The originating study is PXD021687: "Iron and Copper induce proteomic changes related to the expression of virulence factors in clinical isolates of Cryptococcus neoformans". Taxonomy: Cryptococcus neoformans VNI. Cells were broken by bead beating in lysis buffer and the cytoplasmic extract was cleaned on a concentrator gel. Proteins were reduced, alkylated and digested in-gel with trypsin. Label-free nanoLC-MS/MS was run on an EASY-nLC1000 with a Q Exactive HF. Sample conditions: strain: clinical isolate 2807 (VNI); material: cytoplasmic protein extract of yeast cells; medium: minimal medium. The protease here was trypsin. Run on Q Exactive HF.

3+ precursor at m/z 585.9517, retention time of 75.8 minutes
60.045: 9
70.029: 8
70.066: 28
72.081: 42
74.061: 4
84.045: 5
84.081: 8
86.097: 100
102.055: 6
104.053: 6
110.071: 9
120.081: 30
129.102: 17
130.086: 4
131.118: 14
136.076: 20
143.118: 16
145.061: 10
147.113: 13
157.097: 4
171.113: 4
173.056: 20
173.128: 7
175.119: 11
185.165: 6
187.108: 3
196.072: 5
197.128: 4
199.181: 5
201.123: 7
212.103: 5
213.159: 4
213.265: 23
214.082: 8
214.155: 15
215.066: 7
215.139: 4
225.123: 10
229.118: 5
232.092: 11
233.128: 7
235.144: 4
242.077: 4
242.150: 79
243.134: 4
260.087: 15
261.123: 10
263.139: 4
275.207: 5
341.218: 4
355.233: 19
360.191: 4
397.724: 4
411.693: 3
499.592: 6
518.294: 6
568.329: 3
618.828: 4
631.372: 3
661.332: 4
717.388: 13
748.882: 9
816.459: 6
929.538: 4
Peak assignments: y1 +K = 147.113, y1++ = 74.061, y2 +K = 275.207, y4 +NE = 518.294, y5 +L = 631.372, y6++ +Y = 397.724, y10++ = 618.828, y12++ +PY = 748.882, y12+++ = 499.592, b2 +DG = 173.056, b3 +S = 260.087, y1-H2O = 129.102, y1-NH3 = 130.086, b3-H2O = 242.077, a2 = 145.061, a3 = 232.092, internal-VE-CO = 201.123, internal-VE = 229.118, internal-PY-CO = 233.128, internal-YV-CO = 235.144, internal-PY = 261.123, internal-YV = 263.139, internal-PYV = 360.191, Imm-S = 60.045, Imm-P = 70.066, Imm-V = 72.081, Imm-E-H2O = 84.045, Imm-K-NH3 = 84.081, Imm-L/I = 86.097, Imm-E = 102.055, Imm-Y = 136.076
Ranking: {"DGSPYVEVDYLNEKK": "firm"}
PTMs: none
Chemical formula: C78H118N18O28
Error: -1.7 ppm
Explained intensity: 53%
Bonds covered: 8 of 14
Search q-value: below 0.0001
Organism: Cryptococcus neoformans
Order not fixed by the main ion series: D1-G2, P4-Y5, V6-D9, N12-E13